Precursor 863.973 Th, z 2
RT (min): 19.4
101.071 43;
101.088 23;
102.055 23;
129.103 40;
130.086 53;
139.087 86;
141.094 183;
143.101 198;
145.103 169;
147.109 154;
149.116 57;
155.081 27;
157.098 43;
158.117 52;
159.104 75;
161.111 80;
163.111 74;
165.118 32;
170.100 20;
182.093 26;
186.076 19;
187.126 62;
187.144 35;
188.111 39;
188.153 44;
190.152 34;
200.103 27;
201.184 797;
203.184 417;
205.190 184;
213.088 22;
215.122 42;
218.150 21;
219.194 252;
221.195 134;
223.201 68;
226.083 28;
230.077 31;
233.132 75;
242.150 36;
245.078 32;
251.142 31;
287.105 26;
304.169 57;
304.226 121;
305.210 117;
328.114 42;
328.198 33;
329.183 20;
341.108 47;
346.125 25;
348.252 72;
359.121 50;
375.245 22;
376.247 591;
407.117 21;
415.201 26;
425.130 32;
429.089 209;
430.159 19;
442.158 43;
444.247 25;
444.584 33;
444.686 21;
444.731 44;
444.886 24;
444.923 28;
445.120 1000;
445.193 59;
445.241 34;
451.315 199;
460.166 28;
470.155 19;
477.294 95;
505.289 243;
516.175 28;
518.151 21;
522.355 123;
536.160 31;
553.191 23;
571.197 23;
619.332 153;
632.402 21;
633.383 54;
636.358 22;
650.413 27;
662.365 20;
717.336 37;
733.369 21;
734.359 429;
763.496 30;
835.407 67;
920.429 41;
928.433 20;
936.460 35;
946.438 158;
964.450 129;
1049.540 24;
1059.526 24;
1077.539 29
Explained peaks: 376.25 (b1), 734.36 (b4), 505.29 (b2), 451.32 (y1), 946.44 (b6-H2O), 619.33 (b3), 964.45 (b6), 522.36 (y2), 305.21 (cleaved tag), 477.29 (a2), 348.25 (a1), 633.38 (y3-NH3), 359.12 (int(END)), 341.11 (int(END-H2O)), 101.07 (Imm-Q), 328.11 (int(DET-H2O)), 717.34 (b4-NH3), 936.46 (a6), 763.50 (y4), 1077.54 (b7), 460.17 (int(NDET)), 650.41 (y3), 346.13 (int(DET)), 1049.54 (a7), 1059.53 (b7-H2O), 102.06 (Imm-E), 632.40 (y3-H2O)
Possible sequences:
#1 [iTRAQ8plex]-AENDETLQAK[iTRAQ8plex], probability 99%
PTMs: an iTRAQ 8-plex tag on the N-terminus and an iTRAQ 8-plex tag on K10
Monoisotopic mass: 1725.9359 Da
Intensity explained: 32%
Backbone bonds with an ion: 8 of 9
Measured neutral mass: 1725.931 Da
Residues the ladder does not order: E5-T6

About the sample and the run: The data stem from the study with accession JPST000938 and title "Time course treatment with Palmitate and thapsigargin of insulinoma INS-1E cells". Sample from Rattus rattus. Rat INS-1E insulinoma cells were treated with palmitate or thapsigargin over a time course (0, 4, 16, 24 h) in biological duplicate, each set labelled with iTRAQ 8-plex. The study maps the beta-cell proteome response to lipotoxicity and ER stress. Conditions of this sample: material: INS-1E insulinoma cells; strain: INS-1E. Protease used: trypsin. Fragmentation by HCD; spectra measured on LTQ Orbitrap Velos.